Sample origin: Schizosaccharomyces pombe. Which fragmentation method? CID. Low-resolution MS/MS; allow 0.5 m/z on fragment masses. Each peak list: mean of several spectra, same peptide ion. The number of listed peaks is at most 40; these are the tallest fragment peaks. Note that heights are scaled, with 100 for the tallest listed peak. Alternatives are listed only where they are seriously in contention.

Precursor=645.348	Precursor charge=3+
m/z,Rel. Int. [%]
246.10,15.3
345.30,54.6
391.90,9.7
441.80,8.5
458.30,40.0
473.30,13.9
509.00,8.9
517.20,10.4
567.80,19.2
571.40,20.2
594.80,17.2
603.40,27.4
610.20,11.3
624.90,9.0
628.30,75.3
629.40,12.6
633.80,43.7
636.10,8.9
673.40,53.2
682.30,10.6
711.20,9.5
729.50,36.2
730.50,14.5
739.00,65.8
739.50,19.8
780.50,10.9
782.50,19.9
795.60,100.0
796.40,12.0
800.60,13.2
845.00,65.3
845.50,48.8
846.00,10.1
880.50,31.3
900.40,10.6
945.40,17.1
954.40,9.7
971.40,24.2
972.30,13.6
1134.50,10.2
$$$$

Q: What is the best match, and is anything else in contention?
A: WGLANWTAAYATGLLVAR
Confidence: near certain, 99%
Close rivals: none

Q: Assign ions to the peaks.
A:
y(2): 246.10
y(3): 345.30
y(4): 458.30
y(9)-H2O++: 473.30
y(10)-H2O++: 509.00
b(10)++: 567.80
y(5): 571.40
b(11)++: 603.40
y(6): 628.30
y(6) M+1: 629.40
b(13)-H2O++: 673.40
b(13)++: 682.30
y(7): 729.50
y(7) M+1: 730.50
b(14)++: 739.00
y(15)-H2O++: 780.50
y(8)-H2O: 782.50
b(15)++: 795.60
y(8): 800.60
b(16)++: 845.00
b(17)++: 880.50
b(8): 900.40
b(9): 971.40
b(9) M+1: 972.30
b(10): 1134.50